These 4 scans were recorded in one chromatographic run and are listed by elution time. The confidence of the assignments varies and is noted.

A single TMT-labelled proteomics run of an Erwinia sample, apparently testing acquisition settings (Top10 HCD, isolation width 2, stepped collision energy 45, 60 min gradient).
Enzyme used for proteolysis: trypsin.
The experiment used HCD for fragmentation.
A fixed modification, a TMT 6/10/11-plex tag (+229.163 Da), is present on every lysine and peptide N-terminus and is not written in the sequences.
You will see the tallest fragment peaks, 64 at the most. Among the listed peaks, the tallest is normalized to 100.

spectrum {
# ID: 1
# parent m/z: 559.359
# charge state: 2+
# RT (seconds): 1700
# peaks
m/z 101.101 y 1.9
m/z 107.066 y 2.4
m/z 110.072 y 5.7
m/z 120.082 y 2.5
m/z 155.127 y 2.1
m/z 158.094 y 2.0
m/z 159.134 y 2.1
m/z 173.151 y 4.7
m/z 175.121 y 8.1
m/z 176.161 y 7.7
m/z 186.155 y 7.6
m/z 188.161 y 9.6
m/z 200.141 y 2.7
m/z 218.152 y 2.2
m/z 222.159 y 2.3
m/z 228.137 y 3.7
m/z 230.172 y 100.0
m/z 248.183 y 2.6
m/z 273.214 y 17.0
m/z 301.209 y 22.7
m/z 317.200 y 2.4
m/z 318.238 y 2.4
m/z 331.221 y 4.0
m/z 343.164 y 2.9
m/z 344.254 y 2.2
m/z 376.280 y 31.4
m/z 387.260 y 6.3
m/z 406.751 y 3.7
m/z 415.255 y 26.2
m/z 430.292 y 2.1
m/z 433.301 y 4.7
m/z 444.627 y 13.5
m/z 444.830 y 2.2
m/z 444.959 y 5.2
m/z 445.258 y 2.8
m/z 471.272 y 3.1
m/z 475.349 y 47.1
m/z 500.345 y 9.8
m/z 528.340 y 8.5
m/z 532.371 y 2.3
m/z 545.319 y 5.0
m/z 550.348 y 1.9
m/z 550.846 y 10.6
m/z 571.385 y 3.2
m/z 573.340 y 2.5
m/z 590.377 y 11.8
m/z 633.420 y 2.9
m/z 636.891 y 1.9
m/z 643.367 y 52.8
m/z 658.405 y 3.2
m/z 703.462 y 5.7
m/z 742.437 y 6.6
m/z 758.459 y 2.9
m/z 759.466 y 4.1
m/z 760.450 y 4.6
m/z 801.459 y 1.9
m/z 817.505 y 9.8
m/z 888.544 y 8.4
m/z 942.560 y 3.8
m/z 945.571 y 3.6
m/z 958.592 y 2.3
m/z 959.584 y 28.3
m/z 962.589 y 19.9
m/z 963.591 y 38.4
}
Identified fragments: nothing assigned
Candidate: no reliable match

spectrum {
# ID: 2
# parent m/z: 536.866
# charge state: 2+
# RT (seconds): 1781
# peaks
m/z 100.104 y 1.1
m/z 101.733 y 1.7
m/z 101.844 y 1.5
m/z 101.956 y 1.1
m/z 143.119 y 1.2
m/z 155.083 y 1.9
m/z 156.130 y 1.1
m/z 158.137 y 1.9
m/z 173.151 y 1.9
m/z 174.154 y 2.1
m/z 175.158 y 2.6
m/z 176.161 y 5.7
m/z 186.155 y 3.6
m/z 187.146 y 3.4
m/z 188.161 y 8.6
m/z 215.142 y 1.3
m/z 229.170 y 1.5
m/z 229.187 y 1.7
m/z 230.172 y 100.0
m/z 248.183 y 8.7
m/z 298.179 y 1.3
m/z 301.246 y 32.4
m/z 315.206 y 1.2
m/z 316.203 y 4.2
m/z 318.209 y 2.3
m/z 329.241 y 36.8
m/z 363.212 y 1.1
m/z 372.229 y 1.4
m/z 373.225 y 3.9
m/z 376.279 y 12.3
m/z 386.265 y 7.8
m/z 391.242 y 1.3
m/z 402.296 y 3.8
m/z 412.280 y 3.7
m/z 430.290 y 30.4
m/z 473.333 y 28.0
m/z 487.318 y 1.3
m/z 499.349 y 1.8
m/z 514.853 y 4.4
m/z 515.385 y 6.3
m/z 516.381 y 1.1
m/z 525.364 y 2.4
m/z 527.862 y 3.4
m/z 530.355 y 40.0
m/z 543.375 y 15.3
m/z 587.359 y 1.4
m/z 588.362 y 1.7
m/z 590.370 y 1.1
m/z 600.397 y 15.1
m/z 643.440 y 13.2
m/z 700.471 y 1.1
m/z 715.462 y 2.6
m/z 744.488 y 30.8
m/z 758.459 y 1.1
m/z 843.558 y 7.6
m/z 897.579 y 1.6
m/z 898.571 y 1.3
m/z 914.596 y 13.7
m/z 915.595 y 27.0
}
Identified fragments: nothing assigned
Candidate: no confident match

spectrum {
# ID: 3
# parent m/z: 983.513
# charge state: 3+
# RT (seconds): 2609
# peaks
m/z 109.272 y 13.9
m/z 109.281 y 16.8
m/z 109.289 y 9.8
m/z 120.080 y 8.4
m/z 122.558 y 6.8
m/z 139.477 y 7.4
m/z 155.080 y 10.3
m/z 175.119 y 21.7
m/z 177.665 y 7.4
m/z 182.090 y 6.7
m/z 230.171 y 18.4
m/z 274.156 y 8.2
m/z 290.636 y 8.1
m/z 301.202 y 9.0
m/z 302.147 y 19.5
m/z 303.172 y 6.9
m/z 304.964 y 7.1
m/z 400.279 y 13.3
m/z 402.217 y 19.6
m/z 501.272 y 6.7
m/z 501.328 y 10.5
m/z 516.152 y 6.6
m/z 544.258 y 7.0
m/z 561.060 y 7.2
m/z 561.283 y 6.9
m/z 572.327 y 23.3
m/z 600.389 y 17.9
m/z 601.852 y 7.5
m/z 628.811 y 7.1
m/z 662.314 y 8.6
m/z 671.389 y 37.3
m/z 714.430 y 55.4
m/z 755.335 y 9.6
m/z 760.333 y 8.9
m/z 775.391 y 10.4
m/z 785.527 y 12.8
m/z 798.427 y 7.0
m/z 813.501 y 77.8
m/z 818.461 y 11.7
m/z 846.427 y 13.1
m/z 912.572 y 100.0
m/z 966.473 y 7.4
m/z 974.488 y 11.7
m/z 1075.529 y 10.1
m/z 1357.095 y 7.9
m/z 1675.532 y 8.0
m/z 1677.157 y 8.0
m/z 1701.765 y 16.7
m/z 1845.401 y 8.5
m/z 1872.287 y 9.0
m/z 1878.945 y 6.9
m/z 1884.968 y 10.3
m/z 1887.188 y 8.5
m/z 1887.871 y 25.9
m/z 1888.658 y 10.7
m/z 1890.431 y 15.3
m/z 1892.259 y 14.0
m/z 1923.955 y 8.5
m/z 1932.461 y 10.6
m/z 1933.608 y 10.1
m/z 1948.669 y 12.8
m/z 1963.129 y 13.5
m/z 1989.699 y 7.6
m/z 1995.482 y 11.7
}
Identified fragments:
  175.119 y1
  303.172 y2
  662.314 y5
  775.391 y6
  846.427 y7
  974.488 y8
  1075.529 y9
  400.279 b2
  501.328 b3
  600.389 b4
  714.430 b5
  813.501 b6
  912.572 b7
  302.147 int(PGF)
  120.080 immonium F
  230.171 tag ion
Candidate: GITVNVVAPGFIETDMTQALTEEQR (0.90)
Intensity explained: 44%
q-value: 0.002
Residues whose order the peaks leave open: G1-I2, A8-M16, T21-E23

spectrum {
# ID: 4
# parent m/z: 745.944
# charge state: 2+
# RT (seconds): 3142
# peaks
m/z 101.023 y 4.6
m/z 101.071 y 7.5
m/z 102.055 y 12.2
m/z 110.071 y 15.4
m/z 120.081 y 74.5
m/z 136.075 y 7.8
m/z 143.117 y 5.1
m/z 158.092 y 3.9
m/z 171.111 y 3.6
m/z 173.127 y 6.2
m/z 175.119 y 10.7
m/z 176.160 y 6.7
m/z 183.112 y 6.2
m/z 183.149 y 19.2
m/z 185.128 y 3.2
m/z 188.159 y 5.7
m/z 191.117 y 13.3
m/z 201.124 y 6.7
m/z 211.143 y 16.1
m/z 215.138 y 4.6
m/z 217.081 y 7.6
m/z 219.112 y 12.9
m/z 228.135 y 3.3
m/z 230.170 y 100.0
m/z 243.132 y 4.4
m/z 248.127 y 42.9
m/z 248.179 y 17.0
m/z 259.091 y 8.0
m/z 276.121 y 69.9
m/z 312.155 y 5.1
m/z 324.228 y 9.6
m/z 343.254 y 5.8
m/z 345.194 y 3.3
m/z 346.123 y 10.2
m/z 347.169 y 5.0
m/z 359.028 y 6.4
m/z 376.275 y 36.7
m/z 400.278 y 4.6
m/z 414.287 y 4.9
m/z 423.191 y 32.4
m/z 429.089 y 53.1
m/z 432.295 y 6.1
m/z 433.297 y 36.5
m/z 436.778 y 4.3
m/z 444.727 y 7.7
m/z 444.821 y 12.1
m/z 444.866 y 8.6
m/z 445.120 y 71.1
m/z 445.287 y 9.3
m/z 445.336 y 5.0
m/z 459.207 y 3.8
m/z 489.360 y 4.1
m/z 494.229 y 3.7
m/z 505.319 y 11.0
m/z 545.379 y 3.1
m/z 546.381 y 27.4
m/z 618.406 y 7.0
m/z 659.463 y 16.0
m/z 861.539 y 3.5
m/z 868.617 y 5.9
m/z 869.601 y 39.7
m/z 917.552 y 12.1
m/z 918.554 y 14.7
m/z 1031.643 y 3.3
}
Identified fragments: nothing assigned
Candidate: unidentified